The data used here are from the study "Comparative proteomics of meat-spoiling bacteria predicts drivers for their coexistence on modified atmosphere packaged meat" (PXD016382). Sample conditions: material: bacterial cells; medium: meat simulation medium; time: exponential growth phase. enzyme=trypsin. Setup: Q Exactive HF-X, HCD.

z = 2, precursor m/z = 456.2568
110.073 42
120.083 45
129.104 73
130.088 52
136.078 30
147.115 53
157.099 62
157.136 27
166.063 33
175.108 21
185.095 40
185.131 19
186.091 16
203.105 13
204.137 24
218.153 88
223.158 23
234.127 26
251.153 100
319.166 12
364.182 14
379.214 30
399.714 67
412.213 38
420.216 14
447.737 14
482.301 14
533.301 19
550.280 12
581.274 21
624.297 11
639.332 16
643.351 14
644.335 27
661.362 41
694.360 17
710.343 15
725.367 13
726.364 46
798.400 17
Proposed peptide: LHQISDAK (firm)
PTMs: none
Chemical formula: C39H66N12O13
Precursor error: +12.9 ppm
Explained intensity: 52%
Bond coverage: 6 of 7
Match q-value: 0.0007
Measured neutral mass: 910.499 Da
Cleavage: one end was not made by the enzyme
Residues the ladder does not order: S5-D6
Fragment matches: 251.153 -> b2; 218.153 -> y2; 129.104 -> y1-H2O; 399.714 -> y7++; 147.115 -> y1; 130.088 -> y1-NH3; 110.073 -> immonium H; 661.362 -> y6; 379.214 -> b3; 644.335 -> y6-NH3; 223.158 -> a2; 533.301 -> y5; 694.360 -> b6; 643.351 -> y6-H2O; 420.216 -> y4